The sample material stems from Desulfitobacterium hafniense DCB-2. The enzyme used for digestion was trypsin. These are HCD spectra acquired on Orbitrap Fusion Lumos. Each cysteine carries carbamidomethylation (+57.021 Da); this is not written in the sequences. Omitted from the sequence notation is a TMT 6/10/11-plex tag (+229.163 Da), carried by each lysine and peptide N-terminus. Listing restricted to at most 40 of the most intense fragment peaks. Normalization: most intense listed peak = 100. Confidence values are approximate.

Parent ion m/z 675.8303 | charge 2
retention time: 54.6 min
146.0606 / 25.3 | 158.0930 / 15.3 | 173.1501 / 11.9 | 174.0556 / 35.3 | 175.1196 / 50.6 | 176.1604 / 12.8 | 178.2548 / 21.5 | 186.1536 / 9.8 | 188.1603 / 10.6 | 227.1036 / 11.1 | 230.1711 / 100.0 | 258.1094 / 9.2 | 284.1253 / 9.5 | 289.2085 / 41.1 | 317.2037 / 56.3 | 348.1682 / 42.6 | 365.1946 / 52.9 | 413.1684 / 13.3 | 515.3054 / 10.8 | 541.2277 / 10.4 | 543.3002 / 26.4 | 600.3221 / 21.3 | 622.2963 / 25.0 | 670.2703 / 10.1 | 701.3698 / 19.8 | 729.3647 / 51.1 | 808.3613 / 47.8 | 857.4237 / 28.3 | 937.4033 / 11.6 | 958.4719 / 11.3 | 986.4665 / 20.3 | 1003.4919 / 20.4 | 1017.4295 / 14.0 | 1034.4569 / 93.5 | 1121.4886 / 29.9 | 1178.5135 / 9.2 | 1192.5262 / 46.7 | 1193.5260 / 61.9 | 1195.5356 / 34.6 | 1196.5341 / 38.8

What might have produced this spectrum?
SPEGEQEW[Trp->Kynurenin]R [strong, 90%]

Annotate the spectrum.
175.1196 -> y1; 365.1946 -> y2; 622.2963 -> y4; 808.3613 -> y6; 937.4033 -> y7; 1034.4569 -> y8; 317.2037 -> b1; 543.3002 -> b3; 600.3221 -> b4; 729.3647 -> b5; 857.4237 -> b6; 986.4665 -> b7; 158.0930 -> y1-NH3; 348.1682 -> y2-NH3; 1017.4295 -> y8-NH3; 289.2085 -> a1; 515.3054 -> a3; 701.3698 -> a5; 958.4719 -> a7; 227.1036 -> PE internal; 258.1094 -> EQ internal; 284.1253 -> PEG internal; 413.1684 -> PEGE internal; 541.2277 -> PEGEQ internal; 670.2703 -> PEGEQE internal; 230.1711 -> tag ion